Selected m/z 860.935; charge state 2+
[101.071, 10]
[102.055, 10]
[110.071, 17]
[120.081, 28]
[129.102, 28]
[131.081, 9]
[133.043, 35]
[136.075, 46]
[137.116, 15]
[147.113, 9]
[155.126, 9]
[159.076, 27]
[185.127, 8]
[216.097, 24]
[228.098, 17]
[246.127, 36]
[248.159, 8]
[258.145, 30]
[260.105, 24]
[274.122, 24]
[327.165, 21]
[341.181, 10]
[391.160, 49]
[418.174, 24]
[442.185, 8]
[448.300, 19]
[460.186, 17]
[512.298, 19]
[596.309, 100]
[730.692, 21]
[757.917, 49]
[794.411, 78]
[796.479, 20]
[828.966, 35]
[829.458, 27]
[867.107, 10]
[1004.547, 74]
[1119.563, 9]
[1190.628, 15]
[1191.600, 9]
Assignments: 155.126 [y1 +K[Label:13C(6)15N(2)]]; 596.309 [y5]; 794.411 [y7 +PT]; 1004.547 [y9 +PL]; 1119.563 [y10 +D]; 159.076 [b2 +SA]; 258.145 [b3 +V]; 418.174 [b4 +C[Carbamidomethyl]]; 137.116 [y1-H2O]; 131.081 [a2]; 460.186 [int. C[Carbamidomethyl]IAD]; 101.071 [imm Q]; 102.055 [imm E]; 133.043 [imm C(cam)]
Best match: SAVC[Carbamidomethyl]IADPLPTPSQEK[Label:13C(6)15N(2)]
Probability: 99%
Other candidates: n/a
Modified residues: carbamidomethylation on C4 and a heavy SILAC label on K16
Theoretical neutral mass: 1719.8593 Da
Taxon: Homo sapiens
Observed mass: 1719.855 Da
Order not shown by the fragments: S1-A2, I5-A6, P8-L9, P10-T11, P12-E15

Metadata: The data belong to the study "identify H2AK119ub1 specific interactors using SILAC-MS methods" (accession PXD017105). The biological source of the sample is Homo sapiens. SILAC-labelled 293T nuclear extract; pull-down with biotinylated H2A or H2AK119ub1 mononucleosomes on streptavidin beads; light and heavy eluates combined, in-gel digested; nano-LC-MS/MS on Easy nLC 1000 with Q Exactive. The peptides result from digestion with trypsin. Precursors were fragmented using HCD; instrument: Q Exactive.